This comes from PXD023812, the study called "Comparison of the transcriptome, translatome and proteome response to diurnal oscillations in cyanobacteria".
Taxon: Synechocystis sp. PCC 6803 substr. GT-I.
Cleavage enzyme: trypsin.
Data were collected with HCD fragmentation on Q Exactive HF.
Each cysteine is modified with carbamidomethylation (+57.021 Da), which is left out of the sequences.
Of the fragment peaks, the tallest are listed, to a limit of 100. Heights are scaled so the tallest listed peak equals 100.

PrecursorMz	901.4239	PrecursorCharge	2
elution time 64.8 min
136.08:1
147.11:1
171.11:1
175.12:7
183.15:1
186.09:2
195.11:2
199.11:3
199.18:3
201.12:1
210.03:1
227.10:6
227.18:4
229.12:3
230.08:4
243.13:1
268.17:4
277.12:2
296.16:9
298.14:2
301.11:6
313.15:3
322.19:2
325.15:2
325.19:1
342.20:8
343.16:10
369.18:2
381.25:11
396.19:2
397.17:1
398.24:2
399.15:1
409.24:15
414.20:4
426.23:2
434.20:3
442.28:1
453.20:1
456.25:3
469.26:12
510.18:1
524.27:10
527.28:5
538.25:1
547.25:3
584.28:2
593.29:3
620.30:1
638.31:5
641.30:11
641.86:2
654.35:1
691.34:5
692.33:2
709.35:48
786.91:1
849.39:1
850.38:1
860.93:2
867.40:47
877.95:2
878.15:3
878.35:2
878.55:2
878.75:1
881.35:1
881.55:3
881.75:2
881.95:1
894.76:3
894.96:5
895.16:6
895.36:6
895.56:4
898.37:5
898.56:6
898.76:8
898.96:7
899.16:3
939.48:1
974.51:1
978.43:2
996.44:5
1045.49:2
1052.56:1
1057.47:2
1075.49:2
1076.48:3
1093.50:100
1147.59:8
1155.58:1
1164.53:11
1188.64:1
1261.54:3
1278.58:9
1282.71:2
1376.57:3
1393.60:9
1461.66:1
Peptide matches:
1. [Gln->pyro-Glu]-QALLDNAPEPEGDFFR (prob. 0.99)
Monoisotopic mass: 1800.8319 Da
Precursor mass error: +0.8 ppm
Explained intensity: 74%
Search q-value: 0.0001
Observed mass: 1800.833 Da
Order taken from the database: Q1-L3, P10-E11
Peak identities:
175.12 y1
186.09 int. NA
199.11 int. PE-CO
199.18 int. LL-CO
201.12 int. LD-CO
227.10 int. PE
227.18 int. LL
229.12 int. LD
230.08 int. DN
268.17 a3
296.16 b3
298.14 int. APE
301.11 int. DNA
322.19 y2
342.20 int. LLD
343.16 int. LDN
381.25 a4
399.15 int. PEGD
409.24 b4
414.20 int. LDNA
453.20 int. PEPE
456.25 int. LLDN
469.26 y3
524.27 b5
538.25 y9-H2O^2+
547.25 y9^2+
584.28 y4
620.30 b6-H2O
638.31 b6
641.30 y5
691.34 b7-H2O
692.33 b7-NH3
709.35 b7
849.39 y7-H2O
850.38 y7-NH3
867.40 y7
978.43 y8-H2O
996.44 y8
1075.49 y9-H2O
1093.50 y9
1164.53 y10
1261.54 y11-NH3
1278.58 y11
1376.57 y12-NH3
1393.60 y12